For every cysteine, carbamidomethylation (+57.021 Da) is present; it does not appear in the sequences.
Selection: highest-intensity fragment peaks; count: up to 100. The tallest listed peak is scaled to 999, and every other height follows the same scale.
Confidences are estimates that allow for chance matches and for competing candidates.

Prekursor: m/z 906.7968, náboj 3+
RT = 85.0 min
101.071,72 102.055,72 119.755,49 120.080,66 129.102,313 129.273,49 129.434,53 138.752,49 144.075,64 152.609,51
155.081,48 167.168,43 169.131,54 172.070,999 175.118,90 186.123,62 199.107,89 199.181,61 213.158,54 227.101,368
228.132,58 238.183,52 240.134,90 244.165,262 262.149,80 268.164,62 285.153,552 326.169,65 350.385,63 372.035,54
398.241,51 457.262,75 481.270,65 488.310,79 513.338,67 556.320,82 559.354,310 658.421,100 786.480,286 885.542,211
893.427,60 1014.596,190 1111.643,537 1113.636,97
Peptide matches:
* (carb)-QIITEFGTKEGDTGSPEVQVALLSR (fairly high)
Modifications: carbamylation on the N-terminus
Molecular formula: C117H192N32O42
Monoisotopic mass: 2717.3872 Da
Intensity explained: 73%
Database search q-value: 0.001
From protein: Small ribosomal subunit protein uS15 (rpsO, O86655)
Precursor neutral mass: 2717.369 Da
Ions assigned:
101.071: Q immonium
102.055: E immonium
120.080: F immonium
144.075: a1+
172.070: b1+
175.118: y1+
199.107: int PE-CO
227.101: int PE
228.132: int VQ
262.149: y2+
285.153: b2+
326.169: int PEV
398.241: b3+
457.262: int IITE
481.270: b4-H2O+
488.310: y4+
556.320: y10++
559.354: y5+
658.421: y6+
786.480: y7+
885.542: y8+
1014.596: y9+
1111.643: y10+

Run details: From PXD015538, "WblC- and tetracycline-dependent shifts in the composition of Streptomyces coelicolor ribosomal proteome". In terms of species, the sample is from Streptomyces coelicolor A3(2). Digestion of the proteins employed trypsin. Tandem mass spectra were obtained on Q Exactive by means of HCD fragmentation.